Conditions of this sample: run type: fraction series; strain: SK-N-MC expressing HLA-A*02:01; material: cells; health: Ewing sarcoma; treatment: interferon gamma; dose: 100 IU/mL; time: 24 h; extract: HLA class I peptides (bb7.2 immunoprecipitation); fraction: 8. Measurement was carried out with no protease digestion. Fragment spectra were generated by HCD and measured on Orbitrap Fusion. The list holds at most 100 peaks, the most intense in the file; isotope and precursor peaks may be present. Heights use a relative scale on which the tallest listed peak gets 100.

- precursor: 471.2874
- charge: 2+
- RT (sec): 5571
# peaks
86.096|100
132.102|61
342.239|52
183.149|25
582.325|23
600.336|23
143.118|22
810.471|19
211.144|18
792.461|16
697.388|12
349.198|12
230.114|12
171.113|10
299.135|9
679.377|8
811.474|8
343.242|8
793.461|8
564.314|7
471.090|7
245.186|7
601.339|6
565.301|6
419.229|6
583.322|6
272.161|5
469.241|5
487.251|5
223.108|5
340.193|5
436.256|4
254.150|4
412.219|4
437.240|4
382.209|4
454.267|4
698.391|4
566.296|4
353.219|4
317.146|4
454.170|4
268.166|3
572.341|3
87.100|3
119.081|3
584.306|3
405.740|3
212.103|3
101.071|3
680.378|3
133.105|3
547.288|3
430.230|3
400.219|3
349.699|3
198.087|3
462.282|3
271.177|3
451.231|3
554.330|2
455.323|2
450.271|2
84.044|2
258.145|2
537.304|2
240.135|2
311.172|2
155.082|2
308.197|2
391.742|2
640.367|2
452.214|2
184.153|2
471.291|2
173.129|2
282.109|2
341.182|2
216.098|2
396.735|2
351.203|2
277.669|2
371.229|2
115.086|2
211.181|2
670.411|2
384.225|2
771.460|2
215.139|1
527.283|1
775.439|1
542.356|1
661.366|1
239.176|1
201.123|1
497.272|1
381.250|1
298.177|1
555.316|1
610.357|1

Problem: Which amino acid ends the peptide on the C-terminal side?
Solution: Leucine or isoleucine (L/I).

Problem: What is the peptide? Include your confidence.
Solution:
  GLTQSIPIL (prob. 0.99)

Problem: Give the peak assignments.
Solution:
y1 +L: 132.102
y2 +I: 245.186
y3 +P: 342.239
y4 +I: 455.323
y5 +S: 542.356
y6 +Q: 670.411
y7 +T: 771.460
b2 +GL: 171.113
b3 +T: 272.161
b4 +Q: 400.219
b5 +S: 487.251
b6 +I: 600.336
b7 +P: 697.388
b8 +I: 810.471
b3-H2O: 254.150
b4-H2O: 382.209
b5-H2O: 469.241
b6-H2O: 582.325
b7-H2O: 679.377
b8-H2O: 792.461
a2: 143.118
a6: 572.341
precursor-H2O 2+: 462.282
precursor 2+: 471.291
int(SI-CO): 173.129
int(IP-CO): 183.149
int(QS-H2O): 198.087
int(SI): 201.123
int(IP): 211.144
int(TQ-H2O): 212.103
int(LT): 215.139
int(QS): 216.098
int(TQ): 230.114
int(SIP): 298.177
int(TQS-H2O): 299.135
int(TQS): 317.146
int(LTQS): 430.230
Imm-Q-NH3: 84.044
Imm-L/I: 86.096
Imm-Q: 101.071
Imm-L/I iso1: 87.100
y1 iso1: 133.105
int(IP-CO) iso1: 184.153
y3 iso1: 343.242
b6 iso1: 601.339
b7-H2O iso1: 680.378
b7 iso1: 698.391
b8-H2O iso1: 793.461
b8 iso1: 811.474

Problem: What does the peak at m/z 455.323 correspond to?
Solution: It is y4 at m/z 455.323: the last 4 residues (IPIL), charge 1+.